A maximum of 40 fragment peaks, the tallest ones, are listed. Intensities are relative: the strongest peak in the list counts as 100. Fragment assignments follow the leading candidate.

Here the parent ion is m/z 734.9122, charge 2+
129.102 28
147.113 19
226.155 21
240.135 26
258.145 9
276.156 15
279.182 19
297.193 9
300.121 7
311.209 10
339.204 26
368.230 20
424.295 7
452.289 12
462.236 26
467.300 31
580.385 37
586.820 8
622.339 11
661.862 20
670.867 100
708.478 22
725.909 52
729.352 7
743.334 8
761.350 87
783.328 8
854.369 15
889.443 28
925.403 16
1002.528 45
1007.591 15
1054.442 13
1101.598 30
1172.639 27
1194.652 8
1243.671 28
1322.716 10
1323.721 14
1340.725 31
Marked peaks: y12²⁺ 670.867; y6 761.350; precursor-H2O²⁺ 725.909; y8 1002.528; b6 580.385; b5 467.300; y12 1340.725; y9 1101.598; y7 889.443; y11 1243.671; y1-H2O 129.102; y10 1172.639; internal PAA 240.135; internal PAAV 339.204; y3 462.236; b7 708.478; b2 226.155; b12²⁺ 661.862; b4 368.230; y1 147.113; b3-H2O 279.182; y2 276.156; b10 1007.591; b12+i 1323.721; internal PAAVL 452.289; y11²⁺ 622.339; b12 1322.716; b3 297.193; y2-H2O 258.145; y6-H2O 743.334; y10²⁺ 586.820; internal PSD 300.121
Possible peptides:
* KPAAVLKPSDWEK, probability 0.99
Mods: none
Molecular formula: C68H109N17O19
Precursor mass error: +0.9 ppm
Intensity explained: 91%
Backbone bonds with an ion: 10 of 12
Organism: Homo sapiens

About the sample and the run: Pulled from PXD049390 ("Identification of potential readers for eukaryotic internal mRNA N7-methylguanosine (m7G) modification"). The biological source of the sample is Homo sapiens. Recorded for this sample: strain: HepG2; material: cell lysate; extract: biotinylated RNA probe streptavidin pull-down; fraction: gel band 03. The proteins were cleaved with trypsin. Source instrument: Orbitrap Fusion Lumos.